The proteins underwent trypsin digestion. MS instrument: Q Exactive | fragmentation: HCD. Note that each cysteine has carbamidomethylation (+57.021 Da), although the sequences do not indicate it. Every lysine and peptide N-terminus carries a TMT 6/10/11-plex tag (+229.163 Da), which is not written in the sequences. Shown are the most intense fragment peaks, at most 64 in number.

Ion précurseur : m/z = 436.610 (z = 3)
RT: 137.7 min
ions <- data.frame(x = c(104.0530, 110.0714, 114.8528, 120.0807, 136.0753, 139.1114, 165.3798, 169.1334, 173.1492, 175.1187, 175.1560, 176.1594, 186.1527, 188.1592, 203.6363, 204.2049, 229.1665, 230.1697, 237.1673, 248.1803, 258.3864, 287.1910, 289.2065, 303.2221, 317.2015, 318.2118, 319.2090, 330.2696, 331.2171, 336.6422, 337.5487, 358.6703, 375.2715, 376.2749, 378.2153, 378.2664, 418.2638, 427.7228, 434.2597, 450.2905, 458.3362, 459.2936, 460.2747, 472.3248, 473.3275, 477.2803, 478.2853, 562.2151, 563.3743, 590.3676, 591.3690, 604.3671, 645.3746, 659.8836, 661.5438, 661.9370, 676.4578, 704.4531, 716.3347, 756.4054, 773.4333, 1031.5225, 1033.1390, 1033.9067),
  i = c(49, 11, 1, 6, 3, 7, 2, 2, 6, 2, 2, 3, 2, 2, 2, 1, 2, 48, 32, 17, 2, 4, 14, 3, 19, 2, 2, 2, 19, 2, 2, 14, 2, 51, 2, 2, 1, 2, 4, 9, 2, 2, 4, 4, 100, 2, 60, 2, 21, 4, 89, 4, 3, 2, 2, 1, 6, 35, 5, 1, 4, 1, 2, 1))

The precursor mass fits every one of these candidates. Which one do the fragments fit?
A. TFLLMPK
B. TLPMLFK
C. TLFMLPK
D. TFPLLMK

The answer is A, TFLLMPK. How many b and y ions match? 8 for A, 2 for B, 5 for C and 3 for D.

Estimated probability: 98%
Identified fragments: 376.2749 (y1 +K), 473.3275 (y2 +P), 237.1673 (y2²⁺), 604.3671 (y3 +M), 331.2171 (b1 +T), 478.2853 (b2 +F), 591.3690 (b3 +L), 704.4531 (b4 +L), 460.2747 (b2-H2O), 303.2221 (a1), 450.2905 (a2), 563.3743 (a3), 676.4578 (a4), 104.0530 (M immonium), 120.0807 (F immonium), 230.1697 (intact tag)